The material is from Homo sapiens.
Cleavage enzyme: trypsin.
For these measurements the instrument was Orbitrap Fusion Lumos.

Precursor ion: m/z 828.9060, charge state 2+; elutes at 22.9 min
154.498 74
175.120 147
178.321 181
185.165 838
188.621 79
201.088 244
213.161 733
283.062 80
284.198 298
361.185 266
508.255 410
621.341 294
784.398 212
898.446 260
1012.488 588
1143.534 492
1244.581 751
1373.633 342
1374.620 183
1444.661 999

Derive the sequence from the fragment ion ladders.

With m/z 828.9060 and charge 2+, the precursor has a neutral mass of 1655.797 Da.

y series | from C-terminus | start H2O + H+ (19.018):
y1 175.120: +156.102 = R
y 361.185: +186.065 = a gap consistent with W, or A + D, or E + G
y 508.255: +147.070 = F
y 621.341: +113.086 = L/I
y 784.398: +163.057 = Y
y 898.446: +114.048 = N
y 1012.488: +114.042 = N
y 1143.534: +131.046 = M
y 1244.581: +101.047 = T
y 1373.633: +129.052 = E
y 1444.661: +71.028 = A
Difference between MH+ and the last y ion: 212.14 = a gap consistent with L/I + V

The b ladder begins at 1.007 (a proton) and is read from the N-terminus:
b2 213.161: +212.154 = a gap consistent with L/I + V
b3 284.198: +71.037 = A

Putting the steps together: [212.154]AETMNNYLF[186.065]R. This is not a full sequence. Any L could be I.

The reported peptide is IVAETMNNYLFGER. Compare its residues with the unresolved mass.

- IV: calculated 212.152, observed 212.154
- GE: calculated 186.064, observed 186.065
The whole peptide comes to 1655.798 Da, against 1655.797 measured.

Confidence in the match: almost certain
Ions assigned: 175.12 = y1; 361.19 = y3; 508.26 = y4; 621.34 = y5; 784.40 = y6; 898.45 = y7; 1012.49 = y8; 1143.53 = y9; 1244.58 = y10; 1373.63 = y11; 1444.66 = y12; 213.16 = b2; 284.20 = b3; 185.17 = a2; 201.09 = int. AE